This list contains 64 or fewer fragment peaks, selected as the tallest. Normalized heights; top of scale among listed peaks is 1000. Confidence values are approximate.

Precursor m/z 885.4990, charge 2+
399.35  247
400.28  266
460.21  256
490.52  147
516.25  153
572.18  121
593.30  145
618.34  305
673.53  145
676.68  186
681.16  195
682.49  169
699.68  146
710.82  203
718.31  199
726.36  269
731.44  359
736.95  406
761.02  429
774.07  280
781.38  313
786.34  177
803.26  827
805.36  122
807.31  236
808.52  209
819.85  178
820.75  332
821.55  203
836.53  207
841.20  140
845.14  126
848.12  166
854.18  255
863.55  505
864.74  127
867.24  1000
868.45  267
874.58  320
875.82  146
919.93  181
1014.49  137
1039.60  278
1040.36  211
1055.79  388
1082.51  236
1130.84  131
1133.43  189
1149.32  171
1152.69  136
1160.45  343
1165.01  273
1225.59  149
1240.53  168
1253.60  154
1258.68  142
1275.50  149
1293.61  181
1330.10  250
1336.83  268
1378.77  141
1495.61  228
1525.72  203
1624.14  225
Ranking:
1. VDIIAEDLGIITGDVVK | 0.60
2. VDIIAEDLGLITGDVVK | 0.30
Measured neutral mass: 1768.983 Da
Ions assigned (best match):
731.44 → y7
618.34 → y6
1039.60 → b10
460.21 → y4
1253.60 → b12
1258.68 → y12
1014.49 → y10
1152.69 → b11

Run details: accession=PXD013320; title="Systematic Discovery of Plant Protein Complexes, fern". The sample was sourced from Ceratopteris richardii. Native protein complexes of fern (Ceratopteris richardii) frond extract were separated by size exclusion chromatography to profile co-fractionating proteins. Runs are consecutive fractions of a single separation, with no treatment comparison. Proteins were subjected to digestion with trypsin. What were the spectra measured on? Orbitrap Fusion. Fragment tolerance: 0.5 m/z.